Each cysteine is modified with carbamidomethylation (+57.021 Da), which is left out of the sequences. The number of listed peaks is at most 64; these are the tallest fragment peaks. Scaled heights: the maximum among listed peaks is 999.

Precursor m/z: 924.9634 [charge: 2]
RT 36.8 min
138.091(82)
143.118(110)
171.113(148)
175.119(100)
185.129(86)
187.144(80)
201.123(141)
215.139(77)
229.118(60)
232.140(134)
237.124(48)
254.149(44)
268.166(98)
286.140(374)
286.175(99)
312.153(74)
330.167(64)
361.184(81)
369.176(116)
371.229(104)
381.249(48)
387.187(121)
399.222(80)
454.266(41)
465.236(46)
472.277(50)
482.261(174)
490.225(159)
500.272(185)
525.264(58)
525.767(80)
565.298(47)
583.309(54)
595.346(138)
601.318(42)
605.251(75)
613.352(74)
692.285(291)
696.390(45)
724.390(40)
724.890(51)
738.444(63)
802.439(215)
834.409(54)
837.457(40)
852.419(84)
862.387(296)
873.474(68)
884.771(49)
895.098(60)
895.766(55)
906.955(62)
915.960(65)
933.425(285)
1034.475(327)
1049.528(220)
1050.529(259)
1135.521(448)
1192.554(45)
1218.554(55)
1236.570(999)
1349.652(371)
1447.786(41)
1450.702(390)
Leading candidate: GLDITITTTAK[+42.0106]SDEEGR (90%)
PTMs: acetylation on K11; Molecular formula: C76H129N21O32; Explained intensity: 71%
Assigned peaks: 143.12 a2 | 171.11 b2 | 175.12 y1 | 187.14 int(IT-CO) | 201.12 int(LD-CO) | 215.14 int(IT) | 229.12 int(LD) | 232.14 y2 | 286.14 b3 | 312.15 int(DIT-H2O) | 330.17 int(DIT) | 361.18 y3 | 371.23 a4 | 399.22 b4 | 472.28 a5 | 482.26 b5-H2O | 490.23 y4 | 500.27 b5 | 595.35 b6-H2O | 605.25 y5 | 613.35 b6 | 692.29 y6 | 696.39 b7-H2O | 862.39 y7 | 915.96 precursor-H2O^2 | 933.43 y8 | 1034.48 y9 | 1135.52 y10 | 1218.55 y11-H2O | 1236.57 y11 | 1349.65 y12 | 1450.70 y13

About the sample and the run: Sample details: method: data-dependent acquisition. Enzyme: trypsin. Which fragmentation method? HCD.